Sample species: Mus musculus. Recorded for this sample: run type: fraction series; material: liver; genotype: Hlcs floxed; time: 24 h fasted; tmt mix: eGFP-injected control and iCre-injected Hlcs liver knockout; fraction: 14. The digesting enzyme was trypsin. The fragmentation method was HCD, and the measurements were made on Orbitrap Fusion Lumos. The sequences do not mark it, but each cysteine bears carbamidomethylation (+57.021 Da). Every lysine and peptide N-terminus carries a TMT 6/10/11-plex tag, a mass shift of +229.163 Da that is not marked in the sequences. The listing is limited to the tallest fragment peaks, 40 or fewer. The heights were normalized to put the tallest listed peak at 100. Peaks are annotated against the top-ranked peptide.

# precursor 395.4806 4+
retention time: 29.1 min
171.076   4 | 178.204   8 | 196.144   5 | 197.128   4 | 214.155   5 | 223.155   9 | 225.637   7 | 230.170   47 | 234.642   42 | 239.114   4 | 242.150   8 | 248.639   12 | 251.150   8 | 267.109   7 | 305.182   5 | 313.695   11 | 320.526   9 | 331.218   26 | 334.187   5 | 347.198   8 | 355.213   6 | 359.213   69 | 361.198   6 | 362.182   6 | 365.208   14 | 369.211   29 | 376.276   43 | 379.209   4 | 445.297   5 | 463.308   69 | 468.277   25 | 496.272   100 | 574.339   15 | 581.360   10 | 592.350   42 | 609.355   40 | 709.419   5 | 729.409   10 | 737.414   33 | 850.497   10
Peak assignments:
376.276: y1 +K
463.308: y2 +S
592.350: y3 +E
729.409: y4 +H
365.208: y4²⁺
359.213: b1 +E
496.272: b2 +H
248.639: b2²⁺
609.355: b3 +I
305.182: b3²⁺
737.414: b4 +Q
369.211: b4²⁺
850.497: b5 +L
445.297: y2-H2O
223.155: y2-H2O²⁺
574.339: y3-H2O
331.218: a1
468.277: a2
581.360: a3
709.419: a4
214.155: internal IQ-CO
239.114: internal HE-CO
242.150: internal IQ
251.150: internal HI
267.109: internal HE
379.209: internal HIQ
230.170: tag ion
ID: EHIQLHESK [firm, 99%]
Modifications: only the fixed ones | Elemental formula: C64[13C]8H117N17[15N]2O20 | Precursor error: +0.1 ppm | Cleavages seen: 8 of 8 | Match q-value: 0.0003 | From protein: Glycogen debranching enzyme (Agl, F8VPN4) | Protein positions: 808-816 | Residues the ladder does not order: none